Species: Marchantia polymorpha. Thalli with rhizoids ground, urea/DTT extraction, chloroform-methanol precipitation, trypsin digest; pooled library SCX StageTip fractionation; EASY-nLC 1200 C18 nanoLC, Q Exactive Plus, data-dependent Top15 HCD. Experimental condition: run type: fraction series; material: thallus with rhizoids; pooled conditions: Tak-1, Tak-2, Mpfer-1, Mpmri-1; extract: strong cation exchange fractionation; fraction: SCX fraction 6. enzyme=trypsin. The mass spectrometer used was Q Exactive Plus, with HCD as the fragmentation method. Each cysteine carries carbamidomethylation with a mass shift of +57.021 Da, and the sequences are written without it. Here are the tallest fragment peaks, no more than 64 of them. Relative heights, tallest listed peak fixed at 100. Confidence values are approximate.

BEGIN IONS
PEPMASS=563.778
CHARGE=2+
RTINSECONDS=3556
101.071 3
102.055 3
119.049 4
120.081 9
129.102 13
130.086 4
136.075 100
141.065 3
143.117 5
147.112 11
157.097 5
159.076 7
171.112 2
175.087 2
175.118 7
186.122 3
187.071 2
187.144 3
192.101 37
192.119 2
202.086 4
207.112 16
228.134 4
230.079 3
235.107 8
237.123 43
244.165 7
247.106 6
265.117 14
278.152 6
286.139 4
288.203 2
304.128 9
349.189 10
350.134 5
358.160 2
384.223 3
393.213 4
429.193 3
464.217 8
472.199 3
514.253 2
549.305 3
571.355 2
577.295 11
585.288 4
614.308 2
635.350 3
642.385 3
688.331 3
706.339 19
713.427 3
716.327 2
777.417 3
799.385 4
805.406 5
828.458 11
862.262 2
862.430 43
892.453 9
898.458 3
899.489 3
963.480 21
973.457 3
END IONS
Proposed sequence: YTGVELDAMK
Probability: 99%
Modified residues: none
Matched intensity: 64%
Backbone bonds with an ion: 9 of 9
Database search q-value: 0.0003
Precursor neutral mass: 1125.541 Da
Residues the ladder does not order: none
Annotated peaks:
| m/z | ion |
|---|---|
| 147.112 | y1 |
| 278.152 | y2 |
| 349.189 | y3 |
| 464.217 | y4 |
| 577.295 | y5 |
| 706.339 | y6 |
| 805.406 | y7 |
| 862.430 | y8 |
| 963.480 | y9 |
| 265.117 | b2 |
| 129.102 | y1-H2O |
| 130.086 | y1-NH3 |
| 688.331 | y6-H2O |
| 247.106 | b2-H2O |
| 304.128 | b3-H2O |
| 237.123 | a2 |
| 141.065 | TG-H2O internal |
| 157.097 | GV internal |
| 159.076 | TG internal |
| 187.071 | DA internal |
| 286.139 | GVE internal |
| 358.160 | ELD internal |
| 429.193 | ELDA internal |
| 102.055 | imm E |
| 136.075 | imm Y |